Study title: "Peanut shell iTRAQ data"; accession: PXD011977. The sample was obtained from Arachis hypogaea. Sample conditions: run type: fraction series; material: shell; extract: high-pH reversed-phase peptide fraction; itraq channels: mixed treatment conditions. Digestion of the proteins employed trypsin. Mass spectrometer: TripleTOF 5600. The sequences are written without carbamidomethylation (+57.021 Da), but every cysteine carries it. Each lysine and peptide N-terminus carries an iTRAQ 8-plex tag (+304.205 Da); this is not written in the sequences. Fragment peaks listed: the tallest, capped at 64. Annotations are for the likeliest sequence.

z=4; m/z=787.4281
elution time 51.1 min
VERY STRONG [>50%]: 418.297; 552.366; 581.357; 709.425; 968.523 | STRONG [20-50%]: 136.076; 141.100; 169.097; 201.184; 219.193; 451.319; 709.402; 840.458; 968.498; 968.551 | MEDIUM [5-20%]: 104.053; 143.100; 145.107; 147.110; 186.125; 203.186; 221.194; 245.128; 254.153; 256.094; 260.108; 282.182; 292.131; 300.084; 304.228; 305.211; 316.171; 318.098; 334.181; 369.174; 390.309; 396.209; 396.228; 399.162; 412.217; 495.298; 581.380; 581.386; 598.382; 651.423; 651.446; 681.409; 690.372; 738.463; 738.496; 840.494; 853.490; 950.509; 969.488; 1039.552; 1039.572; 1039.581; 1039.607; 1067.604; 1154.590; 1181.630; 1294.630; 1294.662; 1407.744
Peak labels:
ion	m/z
y1	451.319
y2	552.366
y3	651.423
y4	738.463
y5	853.490
y7	1067.604
y8	1181.630
b1	418.297
b2	581.357
b3	709.425
b4	840.458
b5	968.523
b6	1039.552
b5-H2O	950.509
b9-NH3	1294.630
b10-NH3	1407.744
a1	390.309
internal PA-CO	141.100
internal PA	169.097
internal FP	245.128
internal QM	260.108
internal PAI	282.182
internal YQ	292.131
imm M	104.053
imm Y	136.076
whole tag	305.211
Sequence: LYQMQANGTLLFPAINVN[Deamidated]DSVTK (confidence 50%); alternatively LYQMQAN[Deamidated]GTLLFPAINVNDSVTK (confidence 40%); alternatively LYQMQANGTLLFPAIN[Deamidated]VNDSVTK (confidence 5%)
The peaks do not settle the modification site.
Protein: Adenosylhomocysteinase (Ahy_B03g061767, A0A444ZRU7)
Location: 213-235
Taxon: Arachis hypogaea